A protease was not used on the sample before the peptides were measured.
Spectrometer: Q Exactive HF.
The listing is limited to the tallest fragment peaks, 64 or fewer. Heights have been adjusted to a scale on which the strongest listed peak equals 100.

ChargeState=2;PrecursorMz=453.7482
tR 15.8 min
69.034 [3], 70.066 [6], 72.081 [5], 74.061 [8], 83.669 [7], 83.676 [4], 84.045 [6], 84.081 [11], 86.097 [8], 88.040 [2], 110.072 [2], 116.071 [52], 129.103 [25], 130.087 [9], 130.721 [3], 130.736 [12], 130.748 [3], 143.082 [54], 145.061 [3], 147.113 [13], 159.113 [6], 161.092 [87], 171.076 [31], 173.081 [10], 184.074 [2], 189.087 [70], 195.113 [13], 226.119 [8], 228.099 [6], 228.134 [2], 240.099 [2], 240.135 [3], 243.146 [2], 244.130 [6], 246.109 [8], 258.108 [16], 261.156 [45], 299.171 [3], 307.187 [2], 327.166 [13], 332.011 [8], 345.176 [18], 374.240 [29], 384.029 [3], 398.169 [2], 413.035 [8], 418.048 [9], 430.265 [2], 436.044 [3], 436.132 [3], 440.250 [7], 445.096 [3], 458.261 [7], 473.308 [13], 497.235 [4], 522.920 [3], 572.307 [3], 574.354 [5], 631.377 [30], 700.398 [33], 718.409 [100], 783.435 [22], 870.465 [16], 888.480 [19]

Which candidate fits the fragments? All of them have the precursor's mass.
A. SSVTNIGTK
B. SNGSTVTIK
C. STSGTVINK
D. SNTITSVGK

C (STSGTVINK). Counting the matched b and y ions gives 1 for A, 1 for B, 8 for C and 1 for D.

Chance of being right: 99%
Annotated peaks: 147.113 y1+ | 261.156 y2+ | 374.240 y3+ | 473.308 y4+ | 574.354 y5+ | 631.377 y6+ | 718.409 y7+ | 189.087 b2+ | 129.103 y1-H2O+ | 130.087 y1-NH3+ | 243.146 y2-H2O+ | 244.130 y2-NH3+ | 307.187 y6-H2O++ | 700.398 y7-H2O+ | 171.076 b2-H2O+ | 258.108 b3-H2O+ | 161.092 a2+ | 145.061 int(SG) | 228.099 int(TSG-H2O) | 228.134 int(IN) | 246.109 int(TSG) | 345.176 int(SGTV) | 72.081 V immonium | 74.061 T immonium | 84.081 K-NH3 immonium | 86.097 L/I immonium